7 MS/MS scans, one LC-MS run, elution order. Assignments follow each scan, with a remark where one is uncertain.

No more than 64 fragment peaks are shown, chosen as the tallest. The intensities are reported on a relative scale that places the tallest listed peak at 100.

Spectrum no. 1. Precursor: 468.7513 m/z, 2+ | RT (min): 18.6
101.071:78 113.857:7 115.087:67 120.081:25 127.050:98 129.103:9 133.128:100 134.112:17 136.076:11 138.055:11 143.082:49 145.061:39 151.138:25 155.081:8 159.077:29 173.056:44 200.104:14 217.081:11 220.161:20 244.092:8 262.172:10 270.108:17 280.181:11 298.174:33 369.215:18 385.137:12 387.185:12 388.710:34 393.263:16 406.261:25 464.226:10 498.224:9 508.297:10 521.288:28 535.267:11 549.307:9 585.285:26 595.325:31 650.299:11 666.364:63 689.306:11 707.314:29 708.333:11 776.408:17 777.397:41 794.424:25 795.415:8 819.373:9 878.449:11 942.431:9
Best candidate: AAQASDLEK(+4.03)
Est. probability: 99%
Error: +2.0 ppm | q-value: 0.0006
Peak identities:
101.071 78 immonium Q
113.857 7 unassigned
115.087 67 a2
120.081 25 unassigned
127.050 98 unassigned
129.103 9 unassigned
133.128 100 y1-H2O
134.112 17 y1-NH3
136.076 11 unassigned
138.055 11 unassigned
143.082 49 b2
145.061 39 unassigned
151.138 25 y1
155.081 8 unassigned
159.077 29 unassigned
173.056 44 unassigned
200.104 14 unassigned
217.081 11 unassigned
220.161 20 unassigned
244.092 8 unassigned
262.172 10 y2-H2O
270.108 17 unassigned
280.181 11 y2
298.174 33 unassigned
369.215 18 unassigned
385.137 12 unassigned
387.185 12 int. ASDL
388.710 34 y7-H2O++
393.263 16 y3
406.261 25 unassigned
464.226 10 unassigned
498.224 9 unassigned
508.297 10 y4
521.288 28 unassigned
535.267 11 unassigned
549.307 9 unassigned
585.285 26 unassigned
595.325 31 y5
650.299 11 unassigned
666.364 63 y6
689.306 11 unassigned
707.314 29 unassigned
708.333 11 unassigned
776.408 17 y7-H2O
777.397 41 y7-NH3
794.424 25 y7
795.415 8 unassigned
819.373 9 unassigned
878.449 11 unassigned
942.431 9 unassigned

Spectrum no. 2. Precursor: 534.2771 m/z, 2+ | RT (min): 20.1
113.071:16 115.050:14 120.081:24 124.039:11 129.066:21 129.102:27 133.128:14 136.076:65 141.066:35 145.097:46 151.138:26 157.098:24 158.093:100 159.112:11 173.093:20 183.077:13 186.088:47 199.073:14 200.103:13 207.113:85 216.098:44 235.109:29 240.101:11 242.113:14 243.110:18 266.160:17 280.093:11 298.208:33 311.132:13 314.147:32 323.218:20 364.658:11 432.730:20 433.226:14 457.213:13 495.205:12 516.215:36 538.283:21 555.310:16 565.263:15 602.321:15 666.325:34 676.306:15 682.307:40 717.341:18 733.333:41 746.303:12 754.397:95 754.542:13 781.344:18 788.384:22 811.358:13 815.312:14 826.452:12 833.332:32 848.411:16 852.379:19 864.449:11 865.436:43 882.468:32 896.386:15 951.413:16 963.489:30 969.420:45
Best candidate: NAQAQQEFK(+4.03)
Est. probability: 99%
Error: +4.8 ppm | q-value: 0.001
Peak identities:
113.071 16 unassigned
115.050 14 unassigned
120.081 24 immonium F
124.039 11 unassigned
129.066 21 unassigned
129.102 27 unassigned
133.128 14 y1-H2O
136.076 65 unassigned
141.066 35 unassigned
145.097 46 unassigned
151.138 26 y1
157.098 24 unassigned
158.093 100 a2
159.112 11 unassigned
173.093 20 unassigned
183.077 13 unassigned
186.088 47 b2
199.073 14 unassigned
200.103 13 unassigned
207.113 85 unassigned
216.098 44 unassigned
235.109 29 unassigned
240.101 11 unassigned
242.113 14 unassigned
243.110 18 unassigned
266.160 17 unassigned
280.093 11 unassigned
298.208 33 y2
311.132 13 unassigned
314.147 32 b3
323.218 20 unassigned
364.658 11 unassigned
432.730 20 y7-H2O++
433.226 14 y7-NH3++
457.213 13 unassigned
495.205 12 unassigned
516.215 36 unassigned
538.283 21 y4-NH3
555.310 16 y4
565.263 15 unassigned
602.321 15 unassigned
666.325 34 unassigned
676.306 15 unassigned
682.307 40 unassigned
717.341 18 unassigned
733.333 41 unassigned
746.303 12 unassigned
754.397 95 y6
754.542 13 unassigned
781.344 18 unassigned
788.384 22 unassigned
811.358 13 unassigned
815.312 14 unassigned
826.452 12 unassigned
833.332 32 unassigned
848.411 16 unassigned
852.379 19 unassigned
864.449 11 y7-H2O
865.436 43 y7-NH3
882.468 32 y7
896.386 15 unassigned
951.413 16 unassigned
963.489 30 unassigned
969.420 45 unassigned

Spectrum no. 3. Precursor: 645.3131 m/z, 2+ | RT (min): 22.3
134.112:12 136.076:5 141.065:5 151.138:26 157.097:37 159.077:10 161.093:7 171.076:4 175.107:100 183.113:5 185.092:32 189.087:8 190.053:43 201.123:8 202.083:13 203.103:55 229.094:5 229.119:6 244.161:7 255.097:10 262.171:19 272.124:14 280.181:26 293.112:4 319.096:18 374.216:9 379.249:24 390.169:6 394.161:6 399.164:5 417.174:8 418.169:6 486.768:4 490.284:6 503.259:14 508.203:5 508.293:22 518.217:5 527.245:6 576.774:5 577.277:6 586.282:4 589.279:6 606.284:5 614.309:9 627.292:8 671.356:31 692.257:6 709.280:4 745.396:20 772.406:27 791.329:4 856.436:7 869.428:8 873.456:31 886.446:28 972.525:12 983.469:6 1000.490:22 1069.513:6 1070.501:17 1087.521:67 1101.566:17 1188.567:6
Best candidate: TTSNNTYEVEK(+4.03)
Est. probability: 99%
Error: +2.5 ppm | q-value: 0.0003
Peak identities:
134.112 12 y1-NH3
136.076 5 immonium Y
141.065 5 unassigned
151.138 26 y1
157.097 37 unassigned
159.077 10 unassigned
161.093 7 int. TS-CO
171.076 4 int. TS-H2O
175.107 100 a2
183.113 5 unassigned
185.092 32 b2-H2O
189.087 8 int. TS
190.053 43 unassigned
201.123 8 int. EV-CO
202.083 13 int. SN
203.103 55 b2
229.094 5 int. NN
229.119 6 int. EV
244.161 7 unassigned
255.097 10 unassigned
262.171 19 y2-H2O
272.124 14 b3-H2O
280.181 26 y2
293.112 4 int. YE
319.096 18 unassigned
374.216 9 unassigned
379.249 24 y3
390.169 6 unassigned
394.161 6 int. TYE
399.164 5 unassigned
417.174 8 int. TSNN
418.169 6 unassigned
486.768 4 unassigned
490.284 6 y4-H2O
503.259 14 unassigned
508.203 5 int. NTYE
508.293 22 y4
518.217 5 b5
527.245 6 unassigned
576.774 5 unassigned
577.277 6 unassigned
586.282 4 unassigned
589.279 6 unassigned
606.284 5 unassigned
614.309 9 unassigned
627.292 8 unassigned
671.356 31 y5
692.257 6 unassigned
709.280 4 unassigned
745.396 20 unassigned
772.406 27 y6
791.329 4 unassigned
856.436 7 unassigned
869.428 8 y7-NH3
873.456 31 unassigned
886.446 28 y7
972.525 12 unassigned
983.469 6 y8-NH3
1000.490 22 y8
1069.513 6 y9-H2O
1070.501 17 y9-NH3
1087.521 67 y9
1101.566 17 unassigned
1188.567 6 y10

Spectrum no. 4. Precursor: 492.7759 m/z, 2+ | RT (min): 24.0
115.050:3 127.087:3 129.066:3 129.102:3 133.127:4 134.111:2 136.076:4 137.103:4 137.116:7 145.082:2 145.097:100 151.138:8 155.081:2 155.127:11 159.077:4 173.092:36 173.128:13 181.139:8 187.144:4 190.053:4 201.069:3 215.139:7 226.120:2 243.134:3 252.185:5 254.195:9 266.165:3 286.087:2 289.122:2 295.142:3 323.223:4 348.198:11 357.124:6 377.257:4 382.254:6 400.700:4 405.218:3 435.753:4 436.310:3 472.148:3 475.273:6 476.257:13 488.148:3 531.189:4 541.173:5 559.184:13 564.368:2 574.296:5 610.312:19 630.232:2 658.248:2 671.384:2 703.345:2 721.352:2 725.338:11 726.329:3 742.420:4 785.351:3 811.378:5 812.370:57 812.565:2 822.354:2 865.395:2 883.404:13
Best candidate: LEATAASSVK(+8.01)
Est. probability: 30%
Competing matches: something else (70%)
Peak identities:
115.050 3 unassigned
127.087 3 unassigned
129.066 3 unassigned
129.102 3 unassigned
133.127 4 unassigned
134.111 2 unassigned
136.076 4 unassigned
137.103 4 unassigned
137.116 7 y1-H2O
145.082 2 unassigned
145.097 100 unassigned
151.138 8 unassigned
155.081 2 unassigned
155.127 11 y1
159.077 4 unassigned
173.092 36 unassigned
173.128 13 unassigned
181.139 8 unassigned
187.144 4 unassigned
190.053 4 unassigned
201.069 3 unassigned
215.139 7 a2
226.120 2 unassigned
243.134 3 b2
252.185 5 unassigned
254.195 9 y2
266.165 3 unassigned
286.087 2 unassigned
289.122 2 unassigned
295.142 3 unassigned
323.223 4 y3-H2O
348.198 11 unassigned
357.124 6 unassigned
377.257 4 unassigned
382.254 6 unassigned
400.700 4 unassigned
405.218 3 unassigned
435.753 4 unassigned
436.310 3 unassigned
472.148 3 unassigned
475.273 6 unassigned
476.257 13 unassigned
488.148 3 unassigned
531.189 4 unassigned
541.173 5 unassigned
559.184 13 unassigned
564.368 2 unassigned
574.296 5 unassigned
610.312 19 unassigned
630.232 2 unassigned
658.248 2 unassigned
671.384 2 y7
703.345 2 unassigned
721.352 2 unassigned
725.338 11 unassigned
726.329 3 unassigned
742.420 4 y8
785.351 3 unassigned
811.378 5 unassigned
812.370 57 unassigned
812.565 2 unassigned
822.354 2 unassigned
865.395 2 unassigned
883.404 13 unassigned

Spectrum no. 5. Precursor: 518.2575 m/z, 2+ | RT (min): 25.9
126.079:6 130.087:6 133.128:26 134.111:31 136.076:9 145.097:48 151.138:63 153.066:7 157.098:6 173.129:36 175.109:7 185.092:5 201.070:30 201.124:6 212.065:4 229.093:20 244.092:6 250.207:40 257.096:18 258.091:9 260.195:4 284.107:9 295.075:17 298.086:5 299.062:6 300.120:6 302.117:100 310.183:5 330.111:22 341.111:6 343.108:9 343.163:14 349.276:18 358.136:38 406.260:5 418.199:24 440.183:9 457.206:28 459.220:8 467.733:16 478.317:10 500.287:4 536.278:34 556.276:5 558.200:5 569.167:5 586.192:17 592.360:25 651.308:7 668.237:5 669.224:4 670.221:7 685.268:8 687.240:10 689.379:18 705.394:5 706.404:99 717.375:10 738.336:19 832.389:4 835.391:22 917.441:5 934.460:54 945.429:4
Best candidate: TC[+125.0477]NNEVVK[+4.0251]
Est. probability: 90%
Peak identities:
126.079 6 unassigned
130.087 6 unassigned
133.128 26 y1-H2O
134.111 31 y1-NH3
136.076 9 unassigned
145.097 48 unassigned
151.138 63 y1
153.066 7 unassigned
157.098 6 unassigned
173.129 36 unassigned
175.109 7 unassigned
185.092 5 unassigned
201.070 30 unassigned
201.124 6 unassigned
212.065 4 unassigned
229.093 20 int. NN
244.092 6 int. NE
250.207 40 y2
257.096 18 unassigned
258.091 9 unassigned
260.195 4 unassigned
284.107 9 unassigned
295.075 17 unassigned
298.086 5 unassigned
299.062 6 unassigned
300.120 6 unassigned
302.117 100 a2
310.183 5 unassigned
330.111 22 b2
341.111 6 unassigned
343.108 9 int. C[+125.0477]N
343.163 14 int. NEV
349.276 18 y3
358.136 38 int. NNE
406.260 5 unassigned
418.199 24 unassigned
440.183 9 unassigned
457.206 28 int. NNEV
459.220 8 y7-NH3++
467.733 16 y7++
478.317 10 y4
500.287 4 unassigned
536.278 34 unassigned
556.276 5 unassigned
558.200 5 b4
569.167 5 unassigned
586.192 17 int. C[+125.0477]NNE
592.360 25 y5
651.308 7 unassigned
668.237 5 unassigned
669.224 4 b5-H2O
670.221 7 unassigned
685.268 8 unassigned
687.240 10 b5
689.379 18 y6-NH3
705.394 5 unassigned
706.404 99 y6
717.375 10 unassigned
738.336 19 unassigned
832.389 4 unassigned
835.391 22 unassigned
917.441 5 y7-NH3
934.460 54 y7
945.429 4 unassigned

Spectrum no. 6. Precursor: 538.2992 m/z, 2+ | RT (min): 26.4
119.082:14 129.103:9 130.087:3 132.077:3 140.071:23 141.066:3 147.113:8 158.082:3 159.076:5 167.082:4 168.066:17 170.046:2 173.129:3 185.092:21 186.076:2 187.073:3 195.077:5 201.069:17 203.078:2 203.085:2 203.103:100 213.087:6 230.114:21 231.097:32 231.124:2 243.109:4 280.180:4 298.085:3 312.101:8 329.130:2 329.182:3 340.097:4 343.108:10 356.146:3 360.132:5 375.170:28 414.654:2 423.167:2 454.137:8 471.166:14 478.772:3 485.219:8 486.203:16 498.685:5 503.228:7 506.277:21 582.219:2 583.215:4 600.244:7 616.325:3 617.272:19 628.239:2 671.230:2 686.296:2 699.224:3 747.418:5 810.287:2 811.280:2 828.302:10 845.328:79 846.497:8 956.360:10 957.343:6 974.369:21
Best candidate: TQVLQPEEK(+4.03)
Est. probability: 40%
Competing matches: something else (60%)
Peak identities:
119.082 14 unassigned
129.103 9 unassigned
130.087 3 unassigned
132.077 3 unassigned
140.071 23 unassigned
141.066 3 unassigned
147.113 8 unassigned
158.082 3 unassigned
159.076 5 unassigned
167.082 4 unassigned
168.066 17 unassigned
170.046 2 unassigned
173.129 3 unassigned
185.092 21 unassigned
186.076 2 unassigned
187.073 3 unassigned
195.077 5 unassigned
201.069 17 unassigned
203.078 2 unassigned
203.085 2 unassigned
203.103 100 unassigned
213.087 6 b2-NH3
230.114 21 b2
231.097 32 unassigned
231.124 2 unassigned
243.109 4 unassigned
280.180 4 y2
298.085 3 unassigned
312.101 8 unassigned
329.130 2 unassigned
329.182 3 b3
340.097 4 unassigned
343.108 10 unassigned
356.146 3 unassigned
360.132 5 unassigned
375.170 28 unassigned
414.654 2 unassigned
423.167 2 unassigned
454.137 8 unassigned
471.166 14 unassigned
478.772 3 y8-H2O++
485.219 8 unassigned
486.203 16 unassigned
498.685 5 unassigned
503.228 7 unassigned
506.277 21 y4
582.219 2 unassigned
583.215 4 unassigned
600.244 7 unassigned
616.325 3 y5-H2O
617.272 19 unassigned
628.239 2 unassigned
671.230 2 unassigned
686.296 2 unassigned
699.224 3 unassigned
747.418 5 y6
810.287 2 unassigned
811.280 2 unassigned
828.302 10 unassigned
845.328 79 unassigned
846.497 8 unassigned
956.360 10 unassigned
957.343 6 unassigned
974.369 21 unassigned

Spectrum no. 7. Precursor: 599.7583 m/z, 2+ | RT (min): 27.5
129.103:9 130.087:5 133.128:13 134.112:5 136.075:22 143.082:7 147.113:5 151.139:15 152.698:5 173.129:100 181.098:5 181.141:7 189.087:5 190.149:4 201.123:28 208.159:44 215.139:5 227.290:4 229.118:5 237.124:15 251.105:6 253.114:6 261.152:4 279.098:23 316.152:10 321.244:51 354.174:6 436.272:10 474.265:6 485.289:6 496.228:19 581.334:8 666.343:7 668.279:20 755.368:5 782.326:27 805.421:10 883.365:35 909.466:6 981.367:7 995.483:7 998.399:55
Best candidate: SLDTNGDC[+125.0477]SR[+6.0201]
Est. probability: 90%
Peak identities:
129.103 9 unassigned
130.087 5 unassigned
133.128 13 unassigned
134.112 5 unassigned
136.075 22 unassigned
143.082 7 unassigned
147.113 5 unassigned
151.139 15 unassigned
152.698 5 unassigned
173.129 100 a2
181.098 5 unassigned
181.141 7 y1
189.087 5 unassigned
190.149 4 unassigned
201.123 28 b2
208.159 44 unassigned
215.139 5 unassigned
227.290 4 unassigned
229.118 5 int. LD
237.124 15 unassigned
251.105 6 unassigned
253.114 6 unassigned
261.152 4 unassigned
279.098 23 unassigned
316.152 10 b3
321.244 51 unassigned
354.174 6 unassigned
436.272 10 unassigned
474.265 6 unassigned
485.289 6 unassigned
496.228 19 y3
581.334 8 unassigned
666.343 7 unassigned
668.279 20 y5
755.368 5 unassigned
782.326 27 y6
805.421 10 unassigned
883.365 35 y7
909.466 6 unassigned
981.367 7 y8-NH3
995.483 7 unassigned
998.399 55 y8

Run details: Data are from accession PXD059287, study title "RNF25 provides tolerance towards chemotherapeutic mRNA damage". Sampled organism(s): Homo sapiens. The study asks how cells tolerate RNA damage caused by the chemotherapeutic nucleoside analogue azacytidine, and identifies RNF25 as a resistance factor and GCN1/GCN2 as mediators of the integrated stress response. Triple-SILAC-labelled HAP1 cells of different genotypes (control AAVS, RNF25, GCN1 or GCN2 knockout) were treated with cytidine or azacytidine for 4 hours. Labels were pooled, and ubiquitylome (diGly) and phosphoproteome enrichments were analysed. Sample details: strain: HAP1; material: cells; dose: 5 µM; time: 4 hours; extract: diGly (ubiquitin remnant) peptide enrichment. Proteins were subjected to digestion with trypsin. Precursors were fragmented using HCD; instrument: Q Exactive Plus.